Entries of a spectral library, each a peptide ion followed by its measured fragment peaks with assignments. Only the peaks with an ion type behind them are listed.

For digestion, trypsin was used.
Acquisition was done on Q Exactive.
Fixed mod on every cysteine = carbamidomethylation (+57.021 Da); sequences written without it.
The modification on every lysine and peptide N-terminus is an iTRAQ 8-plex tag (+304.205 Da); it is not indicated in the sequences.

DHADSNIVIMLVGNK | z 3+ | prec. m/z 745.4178
	110.071 120 (imm H)
	185.164 56 (internal IV-CO)
	213.159 39 (internal IV)
	217.136 86 (internal IM-CO)
	245.131 81 (internal IM)
	279.151 69 (b2^2)
	305.208 92 (whole tag)
	314.668 42 (b3^2)
	372.182 102 (b4^2)
	406.692 47 (b5-H2O^2)
	415.698 86 (b5^2)
	420.236 93 (b1)
	451.313 182 (y1)
	463.714 286 (b6-H2O^2)
	472.719 797 (b6^2)
	529.261 1000 (b7^2)
	557.293 41 (b2)
	578.795 554 (b8^2)
	622.377 399 (y3)
	628.332 59 (b3)
	635.337 173 (b9^2)
	721.444 194 (y4)
	743.355 46 (b4)
	834.530 85 (y5)
	944.433 151 (b6)
	965.573 67 (y6)
	1057.516 88 (b7)
	1078.643 46 (y7)
	1156.581 111 (b8)
	1269.654 39 (b9)
Confidence: high, 99%

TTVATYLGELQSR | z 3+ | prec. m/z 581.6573
	101.071 39 (imm Q)
	102.055 27 (imm E)
	136.076 1000 (imm Y)
	145.099 31 (internal AT-CO)
	155.081 78 (internal AT-H2O)
	158.092 69 (y1-NH3)
	173.092 32 (internal AT)
	175.119 152 (y1)
	187.071 34 (internal GE)
	242.150 35 (internal LQ)
	262.151 68 (y2)
	300.154 69 (internal LGE)
	390.210 104 (y3)
	406.257 112 (b1)
	489.293 189 (b2-H2O)
	503.294 199 (y4)
	507.306 256 (b2)
	578.379 73 (a3)
	588.361 105 (b3-H2O)
	606.373 242 (b3)
	632.334 73 (y5)
	677.412 260 (b4)
	689.356 759 (y6)
	760.446 337 (b5-H2O)
	778.459 164 (b5)
	802.441 274 (y7)
	923.519 31 (b6-H2O)
	941.514 30 (b6)
	965.495 120 (y8)
	1066.551 76 (y9)
Confidence: high, 99%

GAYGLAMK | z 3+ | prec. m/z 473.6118
	104.053 182 (imm M)
	136.075 847 (imm Y)
	143.117 31 (internal GL-CO)
	171.112 44 (internal GL)
	305.209 150 (whole tag)
	362.232 243 (b1)
	405.273 153 (a2)
	433.267 581 (b2)
	451.315 897 (y1)
	568.334 113 (a3)
	582.354 383 (y2)
	596.327 193 (b3)
	653.349 1000 (b4)
	738.436 102 (a5)
	766.439 206 (b5)
	837.470 119 (b6)
Confidence: high, 99%